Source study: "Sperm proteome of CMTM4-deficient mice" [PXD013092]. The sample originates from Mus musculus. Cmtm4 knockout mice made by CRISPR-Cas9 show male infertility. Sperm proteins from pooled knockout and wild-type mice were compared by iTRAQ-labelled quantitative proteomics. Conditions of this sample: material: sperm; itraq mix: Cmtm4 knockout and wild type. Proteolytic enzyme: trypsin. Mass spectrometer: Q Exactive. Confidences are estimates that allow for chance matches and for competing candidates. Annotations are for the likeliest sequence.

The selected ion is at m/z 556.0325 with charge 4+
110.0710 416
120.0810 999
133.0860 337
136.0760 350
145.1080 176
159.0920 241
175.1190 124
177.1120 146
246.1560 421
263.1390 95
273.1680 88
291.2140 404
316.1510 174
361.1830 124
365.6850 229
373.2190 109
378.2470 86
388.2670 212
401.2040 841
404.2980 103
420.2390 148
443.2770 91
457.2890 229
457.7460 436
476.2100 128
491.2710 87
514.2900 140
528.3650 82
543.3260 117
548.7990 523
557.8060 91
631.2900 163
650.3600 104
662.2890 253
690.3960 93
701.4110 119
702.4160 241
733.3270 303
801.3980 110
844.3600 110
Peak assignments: 175.12: y(1) +R; 246.16: y(2) +A; 361.18: y(3) +D; 476.21: y(4) +D; 662.29: y(5) +W; 733.33: y(6) +A; 631.29: b(4); 316.15: b(4) 2+; 365.69: b(5) 2+ +V; 801.40: b(6) +A; 401.20: b(6) 2+; 457.75: b(7) 2+ +L; 514.29: b(8) 2+ +L; 557.81: b(9) 2+ +S; 844.36: y(7)-NH3; 548.80: b(9)-H2O 2+; 110.07: immonium H; 120.08: immonium F; 159.09: immonium W; 145.11: intact tag
Leading candidate: [+144.1021]-FSDHVALLSVFQAWDDAR (0.99)
PTMs: an iTRAQ 4-plex tag on the N-terminus; Elemental formula: C99[13C]3H149N26[15N]O29; Theoretical neutral mass: 2220.1086 Da; Error: -3.4 ppm; Protein: ATP-dependent RNA helicase A (Dhx9, O70133); Neutral mass: 2220.101 Da; Residues whose order the peaks leave open: F1-H4, V10-Q12